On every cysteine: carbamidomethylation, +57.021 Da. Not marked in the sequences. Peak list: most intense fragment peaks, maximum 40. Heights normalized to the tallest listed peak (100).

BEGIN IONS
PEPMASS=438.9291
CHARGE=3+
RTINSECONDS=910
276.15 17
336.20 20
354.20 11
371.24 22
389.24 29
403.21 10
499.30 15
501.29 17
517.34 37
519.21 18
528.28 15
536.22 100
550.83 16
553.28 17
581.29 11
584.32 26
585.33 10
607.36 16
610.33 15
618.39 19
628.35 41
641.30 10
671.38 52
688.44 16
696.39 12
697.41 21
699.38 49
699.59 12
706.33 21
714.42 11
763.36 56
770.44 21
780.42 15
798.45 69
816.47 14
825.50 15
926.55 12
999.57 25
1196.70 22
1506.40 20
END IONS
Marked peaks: 798.45 [b7]; 671.38 [a6]; 699.38 [b6]; 628.35 [b5]; 517.34 [y4]; 389.24 [y3]; 371.24 [b3]; 1196.70 [y10-NH3]; 276.15 [y2]; 550.83 [y9^2+]; 607.36 [y10^2+]; 780.42 [b7-H2O]; 610.33 [b5-H2O]; 926.55 [b8]
Call: TLREQAVKIEK (almost certain)
Chemical formula: C57H103N17O18; Calculated monoisotopic mass: 1313.7667 Da; Backbone bonds with an ion: 8 of 10; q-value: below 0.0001; Protein match: cytochrome-c oxidase (SAMN05444388_105281, A0A1M5PA30); Location: 661-671; Residues whose order the peaks leave open: E4-Q5, E10-K11

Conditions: The sample was sourced from Flavobacterium johnsoniae. The protease here was trypsin. The instrument used was timsTOF Pro.